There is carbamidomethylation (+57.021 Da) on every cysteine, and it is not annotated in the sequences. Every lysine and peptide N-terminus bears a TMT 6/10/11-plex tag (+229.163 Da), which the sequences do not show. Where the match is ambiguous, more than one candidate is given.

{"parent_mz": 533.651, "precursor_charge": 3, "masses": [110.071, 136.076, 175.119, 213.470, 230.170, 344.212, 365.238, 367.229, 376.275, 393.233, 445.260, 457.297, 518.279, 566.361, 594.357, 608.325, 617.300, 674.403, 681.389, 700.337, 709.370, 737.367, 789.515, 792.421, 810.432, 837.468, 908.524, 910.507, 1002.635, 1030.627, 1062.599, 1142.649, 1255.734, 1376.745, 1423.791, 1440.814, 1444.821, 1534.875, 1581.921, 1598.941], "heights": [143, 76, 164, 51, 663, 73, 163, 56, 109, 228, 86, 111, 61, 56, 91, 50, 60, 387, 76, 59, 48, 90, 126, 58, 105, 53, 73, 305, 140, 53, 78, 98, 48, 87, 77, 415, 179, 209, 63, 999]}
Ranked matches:
- NLHSEISGKR [99%]
Modifications: only the fixed ones
Chemical formula: C63[13C]8H121N19[15N]2O20
Theoretical neutral mass: 1597.9306 Da
Matched intensity: 46%
Backbone bonds with an ion: 6 of 9
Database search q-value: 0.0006
Protein match: Desmoplakin (DSP, P15924)
Position in protein: 932-941
Protein's organism: Homo sapiens
Observed mass: 1597.931 Da
Order not fixed by the main ion series: I6-K9
What each peak is:
- 175.119: y1
- 789.515: y5
- 1142.649: y8
- 1255.734: y9
- 344.212: b1
- 457.297: b2
- 594.357: b3
- 681.389: b4
- 810.432: b5
- 792.421: b5-H2O
- 566.361: a3
- 1598.941: parent
- 110.071: Imm-H
- 230.170: tag ion

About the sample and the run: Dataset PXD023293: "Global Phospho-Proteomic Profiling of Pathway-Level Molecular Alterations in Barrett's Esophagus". Material from Homo sapiens was analysed. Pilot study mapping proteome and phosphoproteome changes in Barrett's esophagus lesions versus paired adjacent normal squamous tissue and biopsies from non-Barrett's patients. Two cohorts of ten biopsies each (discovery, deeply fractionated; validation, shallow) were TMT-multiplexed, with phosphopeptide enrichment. Recorded for this sample: material: esophageal biopsy; multiplexed: Barrett's esophagus, paired adjacent normal and non-Barrett's control biopsies. The peptides come from proteins digested with trypsin. The experiment used Q Exactive HF-X as its mass spectrometer. These are deconvoluted peaks, so an ion of higher charge, the precursor included, can appear at its 1+ m/z.